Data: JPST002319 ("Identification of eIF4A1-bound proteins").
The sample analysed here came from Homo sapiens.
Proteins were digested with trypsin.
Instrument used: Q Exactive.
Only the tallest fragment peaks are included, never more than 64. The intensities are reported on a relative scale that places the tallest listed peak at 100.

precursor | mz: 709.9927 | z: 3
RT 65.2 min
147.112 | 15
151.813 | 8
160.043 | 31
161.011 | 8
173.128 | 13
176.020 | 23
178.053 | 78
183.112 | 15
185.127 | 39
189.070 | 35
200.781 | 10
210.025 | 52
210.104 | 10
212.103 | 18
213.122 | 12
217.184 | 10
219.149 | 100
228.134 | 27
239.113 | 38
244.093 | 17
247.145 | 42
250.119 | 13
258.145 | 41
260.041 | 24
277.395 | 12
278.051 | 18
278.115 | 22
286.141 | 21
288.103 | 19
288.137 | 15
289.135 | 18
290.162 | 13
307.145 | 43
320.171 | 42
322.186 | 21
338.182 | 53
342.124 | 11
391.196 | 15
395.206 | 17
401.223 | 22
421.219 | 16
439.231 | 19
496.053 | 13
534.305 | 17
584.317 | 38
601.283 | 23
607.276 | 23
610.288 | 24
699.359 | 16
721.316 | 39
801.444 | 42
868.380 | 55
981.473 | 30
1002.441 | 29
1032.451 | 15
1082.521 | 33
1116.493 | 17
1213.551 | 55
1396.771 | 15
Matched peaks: y1 (185.127); a2 (219.149); b2 (247.145); y2 (322.186); int(INY) (391.196); y4 (584.317); y10++ (607.276); y8 (1002.441); y9 (1116.493); b10 (1213.551)
Top hit: FVINYDYPNSSEDYVHR[+10.0083]
Estimated confidence: 0.99
Modified residues: a heavy SILAC label on R17
Elemental formula: C90[13C]6H132N20[15N]4O31
Theoretical neutral mass: 2126.9573 Da
Intensity explained: 24%
Bonds covered: 8 of 16
Protein: Probable ATP-dependent RNA helicase DDX17 (DDX17, Q92841)
Location: 489-505
Observed mass: 2126.956 Da
Residues the ladder does not order: F1-V2, I3-Y7, S11-D13, Y14-V15